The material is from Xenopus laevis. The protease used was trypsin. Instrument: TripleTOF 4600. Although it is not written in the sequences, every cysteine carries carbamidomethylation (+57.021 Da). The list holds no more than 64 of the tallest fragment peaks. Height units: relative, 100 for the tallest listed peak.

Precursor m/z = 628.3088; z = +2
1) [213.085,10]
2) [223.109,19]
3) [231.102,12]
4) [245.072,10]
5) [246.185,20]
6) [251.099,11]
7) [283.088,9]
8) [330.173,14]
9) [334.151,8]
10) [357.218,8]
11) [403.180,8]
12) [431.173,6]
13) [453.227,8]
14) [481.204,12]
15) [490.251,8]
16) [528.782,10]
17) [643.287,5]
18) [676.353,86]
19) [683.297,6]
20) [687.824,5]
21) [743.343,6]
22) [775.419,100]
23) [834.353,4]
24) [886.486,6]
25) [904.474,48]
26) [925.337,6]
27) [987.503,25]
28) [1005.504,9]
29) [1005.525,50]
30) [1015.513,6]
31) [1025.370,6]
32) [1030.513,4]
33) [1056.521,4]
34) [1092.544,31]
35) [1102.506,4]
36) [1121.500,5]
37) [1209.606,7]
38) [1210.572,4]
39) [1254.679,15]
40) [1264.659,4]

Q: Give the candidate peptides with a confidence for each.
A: YSTEVSVDEVK - 0.99

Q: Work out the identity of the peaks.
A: a2 at 223.109; y2 at 246.185; b2 at 251.099; y3-H2O at 357.218; y4 at 490.251; y6 at 676.353; y7 at 775.419; y8 at 904.474; y9-H2O at 987.503; y9 at 1005.504; y10 at 1092.544

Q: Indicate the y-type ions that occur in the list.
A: y2, y4, y6, y7, y8, y9 and y10.

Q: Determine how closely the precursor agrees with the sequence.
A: Theory gives m/z 628.3063; the error is then +4.0 ppm.

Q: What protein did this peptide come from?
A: Glutamate dehydrogenase (glud1.S, Q6AZJ0), residues 134 to 144; number of other genes with the same peptide: 1.

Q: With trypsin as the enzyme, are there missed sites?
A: It has none.